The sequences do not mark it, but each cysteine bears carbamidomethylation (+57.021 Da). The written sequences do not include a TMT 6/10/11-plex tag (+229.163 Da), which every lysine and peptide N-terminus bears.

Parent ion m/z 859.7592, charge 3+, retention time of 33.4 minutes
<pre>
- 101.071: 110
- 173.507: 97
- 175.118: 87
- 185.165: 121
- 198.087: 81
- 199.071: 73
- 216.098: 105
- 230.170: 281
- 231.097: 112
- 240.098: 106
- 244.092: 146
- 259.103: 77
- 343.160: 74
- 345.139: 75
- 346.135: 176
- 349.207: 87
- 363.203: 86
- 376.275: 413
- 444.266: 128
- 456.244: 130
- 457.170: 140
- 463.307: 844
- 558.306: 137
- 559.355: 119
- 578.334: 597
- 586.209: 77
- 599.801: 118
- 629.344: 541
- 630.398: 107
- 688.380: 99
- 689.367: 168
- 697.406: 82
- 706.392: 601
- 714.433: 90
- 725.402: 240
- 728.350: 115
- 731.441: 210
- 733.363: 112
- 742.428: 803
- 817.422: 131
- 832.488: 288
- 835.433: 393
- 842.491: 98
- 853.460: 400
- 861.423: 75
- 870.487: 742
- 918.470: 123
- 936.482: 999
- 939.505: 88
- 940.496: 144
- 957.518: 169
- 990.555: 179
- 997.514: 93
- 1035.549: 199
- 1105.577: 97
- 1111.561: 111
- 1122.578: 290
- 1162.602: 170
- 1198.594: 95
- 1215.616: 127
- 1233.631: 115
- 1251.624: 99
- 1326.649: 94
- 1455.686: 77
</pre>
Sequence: VDNALQSGN(-nh3)SQESVTEQDSK, 65% or anything else, 35%
Neutral mass: 2576.256 Da
Annotated peaks: Imm-Q (101.071); int QS-H2O (198.087); int QS (216.098); whole tag (230.170); int TE (231.097); int QD (244.092); int SQE (345.139); y1 (376.275); b2 (444.266); y2 (463.307); b3 (558.306); y3 (578.334); b4 (629.344); y4-H2O (688.380); y4-NH3 (689.367); y4 (706.392); a5 (714.433); b5-NH3 (725.402); b5 (742.428); y5-H2O (817.422); y5 (835.433); a6 (842.491); b6-NH3 (853.460); b6 (870.487); y6-H2O (918.470); y6 (936.482); b7-H2O (939.505); b7-NH3 (940.496); b7 (957.518); b8-NH3 (997.514); y7 (1035.549); b9 (1111.561); y8 (1122.578); b10 (1198.594); y9 (1251.624); b11 (1326.649); b12 (1455.686)

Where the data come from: The material is from Homo sapiens. Sample details: material: pituitary tumour tissue; clinical group: non-functioning pituitary tumour; extract: TiO2 phosphopeptide enrichment; tmt channels: non-invasive/non-recurrent (126), invasive (127, 129), recurrent (130); fraction: bRPLC fraction 12. Digestion: trypsin. These are HCD spectra acquired on LTQ Orbitrap.